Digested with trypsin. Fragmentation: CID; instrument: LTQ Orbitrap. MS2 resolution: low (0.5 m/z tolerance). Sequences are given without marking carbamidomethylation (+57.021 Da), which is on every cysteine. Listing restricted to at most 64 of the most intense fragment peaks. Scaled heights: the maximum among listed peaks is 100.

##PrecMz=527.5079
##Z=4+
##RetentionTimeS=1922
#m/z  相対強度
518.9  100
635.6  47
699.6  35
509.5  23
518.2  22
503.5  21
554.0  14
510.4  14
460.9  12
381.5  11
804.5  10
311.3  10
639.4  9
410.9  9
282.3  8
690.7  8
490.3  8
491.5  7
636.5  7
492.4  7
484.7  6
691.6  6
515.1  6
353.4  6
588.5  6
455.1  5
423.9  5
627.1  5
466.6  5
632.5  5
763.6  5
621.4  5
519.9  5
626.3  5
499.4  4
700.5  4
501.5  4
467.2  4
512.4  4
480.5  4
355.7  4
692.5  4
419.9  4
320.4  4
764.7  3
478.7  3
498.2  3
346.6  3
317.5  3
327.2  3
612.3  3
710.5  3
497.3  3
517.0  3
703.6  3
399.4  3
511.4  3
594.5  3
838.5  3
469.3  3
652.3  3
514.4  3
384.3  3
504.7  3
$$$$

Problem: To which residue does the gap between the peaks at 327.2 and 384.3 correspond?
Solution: Difference 57.1, in line with glycine (G) (residue mass 57.0).

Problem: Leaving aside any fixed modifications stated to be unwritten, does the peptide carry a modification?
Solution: No reportable modification.

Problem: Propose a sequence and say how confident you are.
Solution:
  PGTAGPTGAQYTPHSHQFPR 0.99

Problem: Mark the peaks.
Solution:
554.0,y9^2+
635.6,y10^2+ +Y
699.6,y11^2+ +Q
509.5,y13^3+ +GA
327.2,b4
384.3,b5 +G
639.4,b8 +PTG
838.5,b10 +AQ
410.9,b10-18^2+
503.5,y8^2+ or y13-18^3+

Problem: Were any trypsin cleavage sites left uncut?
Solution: No missed sites.